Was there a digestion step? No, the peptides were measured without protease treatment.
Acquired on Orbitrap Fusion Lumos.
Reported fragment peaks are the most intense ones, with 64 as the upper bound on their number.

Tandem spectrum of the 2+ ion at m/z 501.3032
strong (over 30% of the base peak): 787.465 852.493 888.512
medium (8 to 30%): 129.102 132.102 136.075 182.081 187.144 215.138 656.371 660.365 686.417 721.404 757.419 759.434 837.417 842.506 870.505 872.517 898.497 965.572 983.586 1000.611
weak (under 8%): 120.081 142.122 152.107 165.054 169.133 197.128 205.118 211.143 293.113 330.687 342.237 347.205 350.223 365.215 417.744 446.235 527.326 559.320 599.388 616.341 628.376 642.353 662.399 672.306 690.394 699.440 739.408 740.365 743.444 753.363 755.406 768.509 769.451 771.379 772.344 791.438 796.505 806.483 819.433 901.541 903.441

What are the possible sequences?
LTTSRTPLL
Confidence: 99%

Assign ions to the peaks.
y1+ = 132.102, y3+ = 342.237, y5+ = 599.388, y6+ = 686.417, y7+ = 787.465, y8+ = 888.512, b2+ = 215.138, b5+ = 559.320, b6+ = 660.365, b6++ = 330.687, b7+ = 757.419, b8+ = 870.505, y7-H2O+ = 769.451, b2-H2O+ = 197.128, b6-H2O+ = 642.353, b7-H2O+ = 739.408, b8-H2O+ = 852.493, a2+ = 187.144, a8+ = 842.506, int(PL) = 211.143, int(TTSR) = 446.235

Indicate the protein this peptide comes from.
Histone-lysine N-methyltransferase ASH1L (ASH1L, Q9NR48, Homo sapiens), residues 1453 to 1461.

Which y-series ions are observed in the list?
y1, y3, y5, y6, y7 and y8.

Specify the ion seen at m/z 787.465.
m/z 787.465 is labelled y7+, which refers to the last 7 residues (TSRTPLL), charge 1+.